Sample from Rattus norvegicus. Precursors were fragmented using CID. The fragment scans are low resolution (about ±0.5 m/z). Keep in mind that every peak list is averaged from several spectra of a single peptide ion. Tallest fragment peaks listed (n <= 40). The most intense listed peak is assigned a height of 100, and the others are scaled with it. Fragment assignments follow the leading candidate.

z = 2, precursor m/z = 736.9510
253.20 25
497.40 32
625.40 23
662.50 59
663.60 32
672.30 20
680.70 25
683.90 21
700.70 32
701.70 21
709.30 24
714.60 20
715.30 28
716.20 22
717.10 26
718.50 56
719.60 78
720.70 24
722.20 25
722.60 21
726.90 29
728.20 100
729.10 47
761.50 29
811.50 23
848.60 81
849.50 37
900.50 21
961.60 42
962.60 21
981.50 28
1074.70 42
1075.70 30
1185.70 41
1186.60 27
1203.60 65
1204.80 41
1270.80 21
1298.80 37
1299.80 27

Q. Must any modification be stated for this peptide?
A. No, there is none to report.

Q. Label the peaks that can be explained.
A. 662.50 -> y6 | 761.50 -> y7 | 848.60 -> y8 | 961.60 -> y9 | 1074.70 -> y10 | 1203.60 -> y11 | 680.70 -> y12²⁺ | 625.40 -> b5 | 811.50 -> b7 | 981.50 -> b9 | 1185.70 -> b11 | 1298.80 -> b12 | 253.20 -> b2-NH3 | 1270.80 -> a12 | 728.20 -> parent-H2O²⁺ | 663.60 -> y6+i | 849.50 -> y8+i | 962.60 -> y9+i | 1075.70 -> y10+i | 1186.60 -> b11+i | 1299.80 -> b12+i

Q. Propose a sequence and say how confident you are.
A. LRELLSVGLGFLR
Estimated confidence: 99%

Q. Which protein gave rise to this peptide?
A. Protein LYRIC (Mtdh, Q9Z1W6), residues 21 to 33.

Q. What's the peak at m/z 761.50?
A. At m/z 761.50 the ion is y7, which denotes the last 7 residues (VGLGFLR), charge 1+.

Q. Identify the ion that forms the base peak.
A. The peak at m/z 728.20 is the ion parent-H2O²⁺, which here means the whole peptide after loss of water.

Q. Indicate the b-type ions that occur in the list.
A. b5, b7, b9, b11 and b12.